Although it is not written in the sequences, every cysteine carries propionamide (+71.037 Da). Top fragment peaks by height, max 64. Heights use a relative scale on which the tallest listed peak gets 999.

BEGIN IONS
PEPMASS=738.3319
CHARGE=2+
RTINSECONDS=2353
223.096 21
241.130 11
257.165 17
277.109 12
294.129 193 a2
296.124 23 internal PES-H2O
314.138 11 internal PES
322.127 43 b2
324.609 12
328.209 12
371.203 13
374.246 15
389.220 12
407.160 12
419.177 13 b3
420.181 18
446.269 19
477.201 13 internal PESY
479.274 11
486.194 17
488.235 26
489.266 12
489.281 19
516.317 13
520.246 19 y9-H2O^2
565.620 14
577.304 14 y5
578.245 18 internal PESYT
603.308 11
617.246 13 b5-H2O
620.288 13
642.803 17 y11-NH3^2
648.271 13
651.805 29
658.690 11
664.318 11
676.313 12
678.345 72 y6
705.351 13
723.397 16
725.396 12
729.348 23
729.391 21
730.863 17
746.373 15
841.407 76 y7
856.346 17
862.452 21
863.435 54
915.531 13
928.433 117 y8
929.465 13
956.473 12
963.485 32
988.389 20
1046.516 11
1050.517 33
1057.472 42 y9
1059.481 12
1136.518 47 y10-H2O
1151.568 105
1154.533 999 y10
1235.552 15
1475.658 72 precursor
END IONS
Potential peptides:
1) CFPESYTTEATR	0.99
Modifications: only the fixed ones; Chemical formula: C63H94N16O23S; Monoisotopic mass: 1474.6398 Da; Mass error: +6.4 ppm; Bond coverage: 6 of 11; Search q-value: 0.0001; Observed mass: 1474.649 Da; Residues the ladder does not order: C1-F2, T8-R12

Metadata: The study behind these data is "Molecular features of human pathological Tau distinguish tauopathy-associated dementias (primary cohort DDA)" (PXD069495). Material from Homo sapiens was analysed. Conditions of this sample: material: cerebral cortex; clinical group: chronic traumatic encephalopathy; extract: sarkosyl-insoluble fraction. Protease used: trypsin. Note that the instrument was timsTOF Pro.